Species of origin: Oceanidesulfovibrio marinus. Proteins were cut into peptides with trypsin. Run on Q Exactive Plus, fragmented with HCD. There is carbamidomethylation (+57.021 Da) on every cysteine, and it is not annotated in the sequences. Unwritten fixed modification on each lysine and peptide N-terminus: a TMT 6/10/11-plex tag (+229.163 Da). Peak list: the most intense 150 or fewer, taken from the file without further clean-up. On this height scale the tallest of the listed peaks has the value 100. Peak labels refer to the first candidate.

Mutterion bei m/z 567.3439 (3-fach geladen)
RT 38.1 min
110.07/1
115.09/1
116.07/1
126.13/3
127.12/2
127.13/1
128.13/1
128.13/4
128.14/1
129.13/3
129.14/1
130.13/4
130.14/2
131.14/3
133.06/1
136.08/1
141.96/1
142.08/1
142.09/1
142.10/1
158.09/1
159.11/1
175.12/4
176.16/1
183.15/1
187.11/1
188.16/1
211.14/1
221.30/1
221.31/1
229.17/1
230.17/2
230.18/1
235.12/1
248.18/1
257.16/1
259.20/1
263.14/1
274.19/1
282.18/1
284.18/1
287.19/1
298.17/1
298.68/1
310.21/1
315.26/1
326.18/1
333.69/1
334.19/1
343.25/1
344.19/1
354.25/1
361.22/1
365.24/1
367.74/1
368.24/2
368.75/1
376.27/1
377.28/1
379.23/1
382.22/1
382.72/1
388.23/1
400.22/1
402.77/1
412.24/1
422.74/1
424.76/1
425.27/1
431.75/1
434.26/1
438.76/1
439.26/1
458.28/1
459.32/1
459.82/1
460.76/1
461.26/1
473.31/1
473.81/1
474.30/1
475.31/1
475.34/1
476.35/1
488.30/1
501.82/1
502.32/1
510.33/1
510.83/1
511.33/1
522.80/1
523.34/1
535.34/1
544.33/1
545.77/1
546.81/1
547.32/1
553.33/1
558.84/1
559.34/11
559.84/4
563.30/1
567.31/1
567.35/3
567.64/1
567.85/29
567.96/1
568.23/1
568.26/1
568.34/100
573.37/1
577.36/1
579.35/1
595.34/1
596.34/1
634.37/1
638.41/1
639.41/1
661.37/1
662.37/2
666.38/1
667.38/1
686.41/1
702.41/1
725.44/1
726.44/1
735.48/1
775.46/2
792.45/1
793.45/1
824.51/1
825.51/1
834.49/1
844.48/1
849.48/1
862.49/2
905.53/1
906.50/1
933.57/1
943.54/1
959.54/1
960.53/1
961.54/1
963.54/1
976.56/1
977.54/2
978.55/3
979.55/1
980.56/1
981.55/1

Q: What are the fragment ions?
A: imm(H) = 110.07; tag reporter = 126.13; tag reporter = 127.12; tag reporter = 127.13; tag reporter = 128.13; tag reporter = 128.13; tag reporter = 128.14; tag reporter = 129.13; tag reporter = 129.14; tag reporter = 130.13; tag reporter = 130.14; tag reporter = 131.14; imm(Y) = 136.08; tag ion = 230.17; b3^2 = 298.17; b3^2 isotope = 298.68; a1 = 315.26; b4^2 = 333.69; b4^2 isotope = 334.19; b1 = 343.25; y1 = 376.27; y1 isotope = 377.28; b5^2 = 382.22; b5^2 isotope = 382.72; b6^2 = 438.76; b6^2 isotope = 439.26; b2 = 458.28; y2 = 475.34; y2 isotope = 476.35; b7^2 = 488.30; b8-H2O^2 = 522.80; b3 = 595.34; b3 isotope = 596.34; y3 = 638.41; y3 isotope = 639.41; b4 = 666.38; b4 isotope = 667.38; y4 = 725.44; y4 isotope = 726.44; y5 = 824.51; y5 isotope = 825.51

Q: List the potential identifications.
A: LN[Deamidated]HAPLVSYVK - confident, 99%

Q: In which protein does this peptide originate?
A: Histidine kinase-, DNA gyrase B-, and HSP90-like ATPase (E8L03_11390, A0ABX6NH80), residues 427 to 437.